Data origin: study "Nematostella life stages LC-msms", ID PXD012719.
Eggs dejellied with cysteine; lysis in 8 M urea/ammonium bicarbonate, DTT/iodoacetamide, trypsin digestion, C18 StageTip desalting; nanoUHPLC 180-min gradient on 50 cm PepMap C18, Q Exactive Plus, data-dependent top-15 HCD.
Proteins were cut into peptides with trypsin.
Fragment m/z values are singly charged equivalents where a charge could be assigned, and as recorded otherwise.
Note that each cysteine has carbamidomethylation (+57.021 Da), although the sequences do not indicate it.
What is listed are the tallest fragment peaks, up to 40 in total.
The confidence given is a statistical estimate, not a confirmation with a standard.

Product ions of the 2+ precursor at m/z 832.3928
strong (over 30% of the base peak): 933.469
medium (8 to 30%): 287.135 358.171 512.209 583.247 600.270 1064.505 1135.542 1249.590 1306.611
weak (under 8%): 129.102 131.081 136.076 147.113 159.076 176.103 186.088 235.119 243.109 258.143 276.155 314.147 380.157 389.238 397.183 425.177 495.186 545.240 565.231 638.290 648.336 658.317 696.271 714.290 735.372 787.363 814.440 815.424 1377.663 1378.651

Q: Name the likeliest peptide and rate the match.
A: TGQAGNAMPTSCVLEK
Confidence: confident, 99%
Lower-ranked matches: n/a

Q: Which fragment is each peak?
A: 129.102 y1-H2O, 131.081 a2, 147.113 y1, 159.076 b2, 186.088 internal GQ, 243.109 internal AGN, 258.143 y2-H2O, 276.155 y2, 287.135 b3, 314.147 internal GQAG, 358.171 b4, 389.238 y3, 397.183 b5-H2O, 512.209 b6-NH3, 545.240 internal PTSCV, 583.247 b7-NH3, 600.270 b7, 648.336 y5, 658.317 internal PTSCVL, 714.290 b8-NH3, 735.372 y6, 933.469 y8, 1064.505 y9, 1135.542 y10, 1249.590 y11, 1306.611 y12